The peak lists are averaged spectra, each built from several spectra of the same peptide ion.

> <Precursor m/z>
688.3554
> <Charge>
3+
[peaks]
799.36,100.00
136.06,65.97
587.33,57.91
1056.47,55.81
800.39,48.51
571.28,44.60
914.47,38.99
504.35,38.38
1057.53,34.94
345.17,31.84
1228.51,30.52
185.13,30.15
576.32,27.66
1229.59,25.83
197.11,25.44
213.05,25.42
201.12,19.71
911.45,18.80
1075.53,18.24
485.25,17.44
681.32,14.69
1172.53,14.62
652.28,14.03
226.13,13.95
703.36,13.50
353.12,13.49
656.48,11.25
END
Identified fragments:
| m/z | ion |
|---|---|
| 345.17 | y_3 +GIR |
| 587.33 | y_5 +IE |
| 799.36 | y_7 +PD |
| 1056.47 | y_10 +GSL |
| 1228.51 | y_12 +GN[Deamidated] |
| 911.45 | y_17 2+ |
| 485.25 | b_4 |
| 504.35 | b_9 2+ |
| 576.32 | b_11 2+ +GS |
| 353.12 | b_3-NH3 |
| 681.32 | b_13 2+ or b_6-NH3 |
| 800.39 | y_7 isotope |
| 1057.53 | y_10 isotope |
| 1229.59 | y_12 isotope |
Call: KLQDVNHGN[Deamidated]GSLPDIEGIR
Match probability: 0.95
Theoretical neutral mass: 2062.0443 Da
Bonds covered: 8 of 18

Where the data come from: Sample species: Zea mays. Frag. method: HCD. Fragment m/z values are accurate only to about 0.5.